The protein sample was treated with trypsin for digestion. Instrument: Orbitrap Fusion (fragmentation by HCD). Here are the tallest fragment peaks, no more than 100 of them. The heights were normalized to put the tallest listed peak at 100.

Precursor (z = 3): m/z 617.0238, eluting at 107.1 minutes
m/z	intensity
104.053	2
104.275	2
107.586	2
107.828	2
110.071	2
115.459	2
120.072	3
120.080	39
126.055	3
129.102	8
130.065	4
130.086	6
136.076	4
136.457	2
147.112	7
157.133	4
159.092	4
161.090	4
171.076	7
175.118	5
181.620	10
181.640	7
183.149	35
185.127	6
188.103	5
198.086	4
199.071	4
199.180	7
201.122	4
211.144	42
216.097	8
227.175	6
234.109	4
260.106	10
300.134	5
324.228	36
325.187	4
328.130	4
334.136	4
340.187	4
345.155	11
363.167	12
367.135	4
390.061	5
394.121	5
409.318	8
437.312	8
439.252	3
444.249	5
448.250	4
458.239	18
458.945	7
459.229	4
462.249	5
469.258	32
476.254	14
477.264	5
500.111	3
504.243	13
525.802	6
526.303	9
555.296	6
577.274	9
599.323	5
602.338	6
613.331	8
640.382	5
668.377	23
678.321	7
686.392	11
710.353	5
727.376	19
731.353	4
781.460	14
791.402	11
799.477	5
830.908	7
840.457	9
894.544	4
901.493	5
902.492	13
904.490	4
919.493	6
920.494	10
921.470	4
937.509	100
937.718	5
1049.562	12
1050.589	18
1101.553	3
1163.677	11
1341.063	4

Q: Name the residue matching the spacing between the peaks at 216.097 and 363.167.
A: It works out to 147.070, which fits phenylalanine (F) (residue mass 147.068).

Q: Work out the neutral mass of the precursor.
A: Take the m/z, subtract 1.00728, multiply what remains by 3, and you get 1848.050 Da.

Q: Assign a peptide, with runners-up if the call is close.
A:
#1 QSFLPLILPINHDTLK - 0.99

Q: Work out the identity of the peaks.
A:
m/z 937.51: y8
m/z 211.14: int. LP
m/z 120.08: imm. F
m/z 324.23: int. LPL
m/z 183.15: int. LP-CO
m/z 469.26: y8^2
m/z 668.38: b6-H2O
m/z 727.38: y6
m/z 458.24: b4-H2O
m/z 1050.59: y9
m/z 476.25: b4
m/z 781.46: b7-H2O
m/z 363.17: b3
m/z 1163.68: y10
m/z 345.16: b3-H2O
m/z 686.39: b6
m/z 920.49: y8-NH3
m/z 840.46: y7
m/z 577.27: int. PINHD
m/z 216.10: b2
m/z 613.33: y5
m/z 129.10: y1-H2O
m/z 437.31: int. LPLI
m/z 678.32: int. PINHDT
m/z 199.18: int. LI-CO
m/z 147.11: y1
m/z 227.18: int. LI
m/z 525.80: y9^2
m/z 130.09: y1-NH3
m/z 555.30: b5-H2O
m/z 919.49: y8-H2O
m/z 799.48: b7
m/z 462.25: int. PINH
m/z 710.35: y6-NH3
m/z 188.10: a2
m/z 325.19: int. PIN
m/z 199.07: b2-NH3
m/z 459.23: b4-NH3
m/z 894.54: b8-H2O
m/z 198.09: b2-H2O
m/z 367.14: int. NHD
m/z 110.07: imm. H

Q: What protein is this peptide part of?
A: Protein disulfide-isomerase 5-2 (PDIL5-2, Q94F09), residues 238 to 253 (other genes whose proteins hold it: 3).

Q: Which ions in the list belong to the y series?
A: y1, y5, y6, y7, y8, y9 and y10.

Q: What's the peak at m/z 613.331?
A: The peak at m/z 613.331 is y5: the last 5 residues (HDTLK), charge 1+.